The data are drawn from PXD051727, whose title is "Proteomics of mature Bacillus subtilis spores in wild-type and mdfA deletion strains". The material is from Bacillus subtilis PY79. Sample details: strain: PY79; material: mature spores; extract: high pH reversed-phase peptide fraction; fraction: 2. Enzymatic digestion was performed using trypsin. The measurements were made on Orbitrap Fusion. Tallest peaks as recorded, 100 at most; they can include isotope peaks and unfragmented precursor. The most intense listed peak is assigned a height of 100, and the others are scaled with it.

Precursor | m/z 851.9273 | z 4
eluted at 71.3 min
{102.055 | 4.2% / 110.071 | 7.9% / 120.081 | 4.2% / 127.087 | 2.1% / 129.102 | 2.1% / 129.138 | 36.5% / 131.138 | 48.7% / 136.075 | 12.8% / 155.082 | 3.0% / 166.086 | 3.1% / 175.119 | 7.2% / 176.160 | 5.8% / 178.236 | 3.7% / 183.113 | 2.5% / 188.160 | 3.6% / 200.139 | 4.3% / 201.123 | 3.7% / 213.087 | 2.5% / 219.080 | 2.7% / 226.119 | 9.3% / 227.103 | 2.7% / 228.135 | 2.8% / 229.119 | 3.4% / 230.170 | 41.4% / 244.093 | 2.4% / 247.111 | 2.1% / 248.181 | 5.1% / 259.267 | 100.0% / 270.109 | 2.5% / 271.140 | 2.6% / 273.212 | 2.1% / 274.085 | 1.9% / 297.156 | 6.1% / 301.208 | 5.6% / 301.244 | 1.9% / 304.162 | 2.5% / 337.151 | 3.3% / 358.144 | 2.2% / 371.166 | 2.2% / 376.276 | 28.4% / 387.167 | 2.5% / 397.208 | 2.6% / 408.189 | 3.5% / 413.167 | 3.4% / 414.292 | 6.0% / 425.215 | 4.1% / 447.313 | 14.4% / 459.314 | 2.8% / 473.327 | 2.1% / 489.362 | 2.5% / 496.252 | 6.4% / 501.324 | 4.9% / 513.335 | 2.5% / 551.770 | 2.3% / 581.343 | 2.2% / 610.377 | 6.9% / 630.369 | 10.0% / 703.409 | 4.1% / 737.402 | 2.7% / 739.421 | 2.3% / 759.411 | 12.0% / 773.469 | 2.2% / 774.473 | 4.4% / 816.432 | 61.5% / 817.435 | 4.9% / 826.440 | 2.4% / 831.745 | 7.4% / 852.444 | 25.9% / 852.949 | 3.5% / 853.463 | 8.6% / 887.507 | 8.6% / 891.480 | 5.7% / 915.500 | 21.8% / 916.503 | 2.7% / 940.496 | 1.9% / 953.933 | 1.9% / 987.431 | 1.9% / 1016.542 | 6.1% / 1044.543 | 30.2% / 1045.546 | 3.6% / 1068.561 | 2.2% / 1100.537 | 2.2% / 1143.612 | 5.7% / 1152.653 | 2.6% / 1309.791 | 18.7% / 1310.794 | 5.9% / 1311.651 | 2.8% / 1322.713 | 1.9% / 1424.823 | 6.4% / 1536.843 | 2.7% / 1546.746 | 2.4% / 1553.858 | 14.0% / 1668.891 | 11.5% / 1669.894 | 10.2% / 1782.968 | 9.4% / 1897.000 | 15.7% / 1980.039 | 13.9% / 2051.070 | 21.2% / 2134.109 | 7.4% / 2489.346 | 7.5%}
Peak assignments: 376.276: y1 +K[TMT6plex], 447.313: y2 +A, 610.377: y3 +Y, 739.421: y4 +E, 1309.791: y7 +K[TMT6plex]VN, 1424.823: y8 +D, 1553.858: y9 +E, 1668.891: y10 +D, 1897.000: y12 +DI, 301.208: b1 +[TMT6plex]-A, 414.292: b2 +L, 501.324: b3 +S, 630.369: b4 +E, 759.411: b5 +E, 816.432: b6 +G, 915.500: b7 +V, 1044.543: b8 +E, 1143.612: b9 +V, 1536.843: y9-NH3, 826.440: y10-NH3++, 940.496: y12-NH3++, 1980.039: y13-CH4SO, 2051.070: y14-CH4SO, 273.212: a1, 473.327: a3, 887.507: a7, 1016.542: a8, 183.113: int LS-H2O, 201.123: int LS, 219.080: int M[Oxidation]A, 229.119: int VE, 244.093: int NE, 247.111: int VM[Oxidation], 102.055: immonium E, 136.075: immonium Y, 230.170: cleaved tag, 129.138: reporter, 131.138: reporter, 817.435: b6 isotope, 916.503: b7 isotope, 1045.546: b8 isotope, 1310.794: y7 isotope, 1669.894: y10 isotope
Hits:
1. [TMT6plex]-ALSEEGVEVM[Oxidation]AM[Oxidation]DIDEDK[TMT6plex]VNEYAK[TMT6plex] [90%]
Chemical formula: C137[13C]12H241N30[15N]3O52S2
Monoisotopic mass: 3403.6983 Da
Error: -5.4 ppm
Matched intensity: 61%
Backbone bonds with an ion: 18 of 23
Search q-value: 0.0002
Taxon: Bacillus subtilis
Observed mass: 3403.680 Da